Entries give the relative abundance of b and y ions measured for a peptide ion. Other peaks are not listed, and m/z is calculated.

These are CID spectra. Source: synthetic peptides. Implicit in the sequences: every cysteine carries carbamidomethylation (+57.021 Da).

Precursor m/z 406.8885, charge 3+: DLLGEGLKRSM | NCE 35
> 495.77 Th, 100.0 "y9++"
> 229.12 Th, 50.7 "b2"
> 342.20 Th, 10.0 "b3"
> 346.20 Th, 3.2 "y6++"
> 552.32 Th, 1.9 "y10++"
> 410.72 Th, 0.6 "y7++"
> 393.19 Th, 0.6 "y3"
> 535.30 Th, 0.6 "b10++"
> 261.15 Th, 0.6 "y4++"
> 528.27 Th, 0.3 "b5"
> 491.79 Th, 0.3 "b9++"
> 691.39 Th, 0.3 "y6"
> 585.29 Th, 0.2 "b6"
> 150.06 Th, 0.2 "y1"
> 521.29 Th, 0.2 "y4"
> 237.09 Th, 0.1 "y2"
> 317.69 Th, 0.1 "y5++"
> 399.22 Th, 0.1 "b4"
> 698.37 Th, 0.1 "b7"
> 634.37 Th, 0.1 "y5"
> 413.74 Th, 0.1 "b8++"
> 877.46 Th, 0.1 "y8"
> 820.43 Th, 0.1 "y7"

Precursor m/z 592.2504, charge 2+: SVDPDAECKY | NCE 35
> 997.39 Th, 100.0 "y8"
> 882.37 Th, 92.8 "y7"
> 499.20 Th, 84.1 "y8++"
> 302.13 Th, 38.3 "b3"
> 441.69 Th, 20.5 "y7++"
> 187.11 Th, 16.9 "b2"
> 470.21 Th, 14.9 "y3"
> 874.32 Th, 12.3 "b8"
> 1002.42 Th, 9.7 "b9"
> 310.18 Th, 9.4 "y2"
> 714.29 Th, 9.2 "b7"
> 670.29 Th, 6.6 "y5"
> 585.25 Th, 5.6 "b6"
> 599.25 Th, 3.8 "y4"
> 785.31 Th, 3.4 "y6"
> 399.19 Th, 2.6 "b4"
> 182.08 Th, 2.5 "y1"
> 514.21 Th, 2.2 "b5"
> 501.71 Th, 1.9 "b9++"
> 548.73 Th, 1.0 "y9++"
> 393.16 Th, 0.3 "y6++"
> 1096.46 Th, 0.1 "y9"

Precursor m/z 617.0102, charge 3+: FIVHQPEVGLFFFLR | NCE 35
> 560.81 Th, 100.0 "b10++"
> 729.41 Th, 20.8 "y5"
> 582.34 Th, 18.0 "y4"
> 504.27 Th, 11.9 "b9++"
> 794.94 Th, 10.6 "y13++"
> 634.35 Th, 9.2 "b11++"
> 435.27 Th, 7.4 "y3"
> 899.51 Th, 7.1 "y7"
> 707.88 Th, 7.1 "b12++"
> 475.76 Th, 6.0 "b8++"
> 497.29 Th, 5.8 "b4"
> 426.22 Th, 4.8 "b7++"
> 781.41 Th, 4.4 "b13++"
> 837.96 Th, 4.1 "b14++"
> 365.21 Th, 4.0 "y5++"
> 842.49 Th, 3.9 "y6"
> 1007.53 Th, 3.6 "b9"
> 851.44 Th, 3.6 "b7"
> 851.48 Th, 3.6 "y14++"
> 261.16 Th, 3.4 "b2"
> 499.79 Th, 3.2 "y8++"
> 1120.61 Th, 3.2 "b10"
> 950.51 Th, 2.7 "b8"
> 288.20 Th, 2.4 "y2"
> 421.75 Th, 2.0 "y6++"
> 998.58 Th, 1.7 "y8"
> 564.32 Th, 1.6 "y9++"
> 625.35 Th, 1.4 "b5"
> 676.87 Th, 1.1 "y11++"
> 745.40 Th, 1.1 "y12++"
> 450.26 Th, 0.8 "y7++"
> 313.18 Th, 0.7 "b5++"
> 360.23 Th, 0.6 "b3"
> 291.67 Th, 0.5 "y4++"
> 722.40 Th, 0.5 "b6"
> 1267.68 Th, 0.3 "b11"
> 175.12 Th, 0.3 "y1"
> 249.15 Th, 0.2 "b4++"
> 1127.62 Th, 0.1 "y9"

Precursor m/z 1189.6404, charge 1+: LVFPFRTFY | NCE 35
> 760.45 Th, 100.0 "b6"
> 830.42 Th, 91.6 "y6"
> 1008.57 Th, 73.2 "b8"
> 861.50 Th, 39.1 "b7"
> 977.49 Th, 35.8 "y7"
> 586.30 Th, 23.0 "y4"
> 604.35 Th, 21.9 "b5"
> 1076.56 Th, 7.6 "y8"
> 733.37 Th, 6.0 "y5"
> 457.28 Th, 5.7 "b4"
> 360.23 Th, 0.7 "b3"

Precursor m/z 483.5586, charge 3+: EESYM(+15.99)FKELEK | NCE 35
> 595.79 Th, 100.0 "y9++"
> 470.74 Th, 37.3 "y7++"
> 552.28 Th, 35.5 "y8++"
> 397.23 Th, 15.8 "y6++"
> 323.69 Th, 4.8 "y5++"
> 518.28 Th, 4.8 "y4"
> 195.12 Th, 2.5 "y3++"
> 587.26 Th, 2.2 "b9++"
> 389.24 Th, 2.1 "y3"
> 466.20 Th, 1.0 "b7++"
> 259.09 Th, 0.9 "b2"
> 651.78 Th, 0.8 "b10++"
> 276.16 Th, 0.7 "y2"
> 660.31 Th, 0.6 "y10++"
> 147.11 Th, 0.3 "y1"
> 646.38 Th, 0.1 "y5"
> 803.29 Th, 0.1 "b6"
> 793.45 Th, 0.1 "y6"
> 940.48 Th, 0.1 "y7"

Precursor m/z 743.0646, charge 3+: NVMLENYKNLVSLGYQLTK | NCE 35
> 709.39 Th, 100.0 "y6"
> 909.50 Th, 56.3 "y8"
> 659.84 Th, 41.5 "b11++"
> 990.52 Th, 41.1 "b17++"
> 1041.04 Th, 37.9 "b18++"
> 610.31 Th, 32.5 "b10++"
> 1007.54 Th, 30.7 "y17++"
> 652.37 Th, 27.0 "y5"
> 703.36 Th, 26.6 "b12++"
> 788.41 Th, 26.5 "b14++"
> 1008.57 Th, 14.6 "y9"
> 822.47 Th, 13.7 "y7"
> 701.33 Th, 10.2 "b6"
> 933.97 Th, 9.7 "b16++"
> 942.02 Th, 7.7 "y16++"
> 489.30 Th, 7.7 "y4"
> 1219.61 Th, 7.4 "b10"
> 759.90 Th, 7.4 "b13++"
> 869.95 Th, 5.9 "b15++"
> 885.48 Th, 5.4 "y15++"
> 1318.68 Th, 5.3 "b11"
> 1106.53 Th, 5.2 "b9"
> 553.77 Th, 4.6 "b9++"
> 587.29 Th, 4.6 "b5"
> 864.39 Th, 4.6 "b7"
> 455.26 Th, 4.2 "y8++"
> 248.16 Th, 4.0 "y2"
> 504.79 Th, 3.0 "y9++"
> 992.49 Th, 2.8 "b8"
> 361.24 Th, 2.5 "y3"
> 458.24 Th, 2.2 "b4"
> 345.16 Th, 2.1 "b3"
> 682.40 Th, 1.9 "y12++"
> 820.95 Th, 1.6 "y14++"
> 618.35 Th, 1.4 "y11++"
> 411.74 Th, 1.4 "y7++"
> 1518.80 Th, 1.3 "b13"
> 1405.71 Th, 0.8 "b12"
> 561.33 Th, 0.6 "y10++"
> 1121.66 Th, 0.4 "y10"
> 214.12 Th, 0.4 "b2"
> 1235.70 Th, 0.4 "y11"
> 355.20 Th, 0.3 "y6++"
> 1575.82 Th, 0.3 "b14"
> 1738.88 Th, 0.2 "b15"
> 245.16 Th, 0.1 "y4++"

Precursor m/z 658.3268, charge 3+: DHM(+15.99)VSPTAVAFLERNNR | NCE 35
> 860.94 Th, 100.0 "y15++"
> 787.43 Th, 64.3 "y14++"
> 737.89 Th, 57.8 "y13++"
> 694.38 Th, 20.6 "y12++"
> 253.09 Th, 20.0 "b2"
> 400.13 Th, 9.7 "b3"
> 499.20 Th, 6.7 "b4"
> 280.16 Th, 3.4 "y4++"
> 428.19 Th, 2.8 "b8++"
> 586.23 Th, 2.5 "b5"
> 595.33 Th, 2.3 "y10++"
> 855.37 Th, 2.1 "b8"
> 401.22 Th, 1.4 "y6++"
> 643.32 Th, 1.3 "b12++"
> 403.20 Th, 1.1 "y3"
> 785.89 Th, 1.0 "b14++"
> 1414.67 Th, 1.0 "b13"
> 392.67 Th, 1.0 "b7++"
> 513.24 Th, 0.9 "b10++"
> 842.91 Th, 0.7 "b15++"
> 784.33 Th, 0.7 "b7"
> 477.72 Th, 0.6 "b9++"
> 510.27 Th, 0.6 "y8++"
> 559.31 Th, 0.4 "y4"
> 559.81 Th, 0.4 "y9++"
> 954.43 Th, 0.3 "b9"
> 645.85 Th, 0.3 "y11++"
> 1025.47 Th, 0.3 "b10"
> 683.28 Th, 0.3 "b6"
> 929.47 Th, 0.3 "y16++"
> 1019.54 Th, 0.3 "y8"
> 289.16 Th, 0.2 "y2"
> 200.57 Th, 0.2 "b3++"
> 688.35 Th, 0.2 "y5"
> 1570.77 Th, 0.1 "b14"
> 1172.54 Th, 0.1 "b11"
> 948.50 Th, 0.1 "y7"
> 1118.61 Th, 0.1 "y9"

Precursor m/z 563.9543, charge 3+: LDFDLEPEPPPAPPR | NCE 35
> 366.21 Th, 100.0 "y7++"
> 479.26 Th, 35.1 "y9++"
> 959.44 Th, 28.7 "b8"
> 733.34 Th, 20.9 "b6"
> 543.78 Th, 18.8 "y10++"
> 537.31 Th, 13.7 "y5"
> 317.69 Th, 10.8 "y6++"
> 604.30 Th, 9.7 "b5"
> 731.37 Th, 8.0 "y13++"
> 731.42 Th, 8.0 "y7"
> 634.37 Th, 4.0 "y6"
> 440.26 Th, 2.5 "y4"
> 491.21 Th, 2.5 "b4"
> 369.22 Th, 2.3 "y3"
> 600.32 Th, 2.1 "y11++"
> 1056.49 Th, 2.0 "b9"
> 269.16 Th, 1.9 "y5++"
> 657.84 Th, 1.2 "y12++"
> 229.12 Th, 1.2 "b2"
> 272.17 Th, 0.8 "y2"
> 957.52 Th, 0.5 "y9"
> 788.89 Th, 0.5 "y14++"
> 376.19 Th, 0.5 "b3"
> 185.12 Th, 0.4 "y3++"
> 175.12 Th, 0.4 "y1"
> 830.39 Th, 0.3 "b7"
> 1153.54 Th, 0.1 "b10"

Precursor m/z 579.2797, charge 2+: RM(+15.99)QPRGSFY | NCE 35
> 488.74 Th, 100.0 "b8++"
> 343.18 Th, 15.7 "b5++"
> 726.36 Th, 15.1 "y6"
> 432.20 Th, 12.0 "b3"
> 1001.45 Th, 11.6 "y8"
> 976.48 Th, 11.1 "b8"
> 854.42 Th, 10.9 "y7"
> 182.08 Th, 10.2 "y1"
> 329.15 Th, 9.3 "y2"
> 415.21 Th, 6.8 "b7++"
> 416.18 Th, 5.7 "y3"
> 473.20 Th, 4.6 "y4"
> 371.69 Th, 3.4 "b6++"
> 629.30 Th, 2.0 "y5"
> 685.36 Th, 1.9 "b5"
> 304.14 Th, 1.8 "b2"
> 265.13 Th, 1.6 "b4++"
> 829.41 Th, 1.3 "b7"
> 427.71 Th, 1.2 "y7++"
> 501.23 Th, 0.9 "y8++"
> 742.38 Th, 0.6 "b6"
> 315.16 Th, 0.3 "y5++"

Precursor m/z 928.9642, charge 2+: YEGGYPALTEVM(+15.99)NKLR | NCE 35
> 1287.71 Th, 100.0 "y11"
> 644.36 Th, 47.5 "y11++"
> 782.91 Th, 41.5 "y14++"
> 1006.53 Th, 34.1 "y8"
> 905.49 Th, 20.9 "y7"
> 1119.62 Th, 16.5 "y9"
> 776.44 Th, 15.2 "y6"
> 851.39 Th, 14.0 "b8"
> 847.43 Th, 12.4 "y15++"
> 725.89 Th, 10.6 "y12++"
> 570.22 Th, 10.2 "b5"
> 677.38 Th, 9.1 "y5"
> 754.40 Th, 9.0 "y13++"
> 738.31 Th, 8.3 "b7"
> 1190.66 Th, 8.1 "y10"
> 560.31 Th, 5.6 "y9++"
> 1180.55 Th, 5.3 "b11"
> 667.27 Th, 5.2 "b6"
> 530.34 Th, 4.5 "y4"
> 1682.81 Th, 4.4 "b15"
> 785.37 Th, 4.4 "b14++"
> 1450.77 Th, 4.2 "y12"
> 952.44 Th, 3.5 "b9"
> 1564.82 Th, 3.4 "y14"
> 1081.48 Th, 3.3 "b10"
> 293.11 Th, 2.8 "b2"
> 407.16 Th, 2.5 "b4"
> 416.30 Th, 2.4 "y3"
> 503.77 Th, 2.0 "y8++"
> 288.20 Th, 1.9 "y2"
> 1327.59 Th, 1.8 "b12"
> 350.13 Th, 1.1 "b3"
> 1569.73 Th, 0.8 "b14"
> 1507.79 Th, 0.7 "y13"
> 1441.63 Th, 0.3 "b13"

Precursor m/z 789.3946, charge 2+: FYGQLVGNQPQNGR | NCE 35
> 870.42 Th, 100.0 "y8"
> 571.29 Th, 96.0 "y5"
> 969.49 Th, 38.4 "y9"
> 708.37 Th, 33.8 "b6"
> 1007.49 Th, 30.3 "b9"
> 634.33 Th, 16.1 "y12++"
> 699.35 Th, 15.6 "y6"
> 609.30 Th, 13.9 "b5"
> 1082.57 Th, 13.7 "y10"
> 813.40 Th, 12.5 "y7"
> 496.22 Th, 6.0 "b4"
> 879.44 Th, 5.2 "b8"
> 765.39 Th, 4.8 "b7"
> 346.18 Th, 4.5 "y3"
> 1346.65 Th, 3.8 "b12"
> 1267.65 Th, 3.8 "y12"
> 311.14 Th, 3.2 "b2"
> 715.86 Th, 2.9 "y13++"
> 1232.61 Th, 2.8 "b11"
> 232.14 Th, 2.0 "y2"
> 1403.67 Th, 1.6 "b13"
> 605.82 Th, 1.6 "y11++"
> 474.24 Th, 1.5 "y4"
> 541.79 Th, 1.2 "y10++"
> 368.16 Th, 1.0 "b3"
> 485.25 Th, 1.0 "y9++"
> 1210.63 Th, 0.7 "y11"
> 1104.55 Th, 0.6 "b10"
> 435.71 Th, 0.4 "y8++"
> 407.20 Th, 0.3 "y7++"
> 1430.71 Th, 0.1 "y13"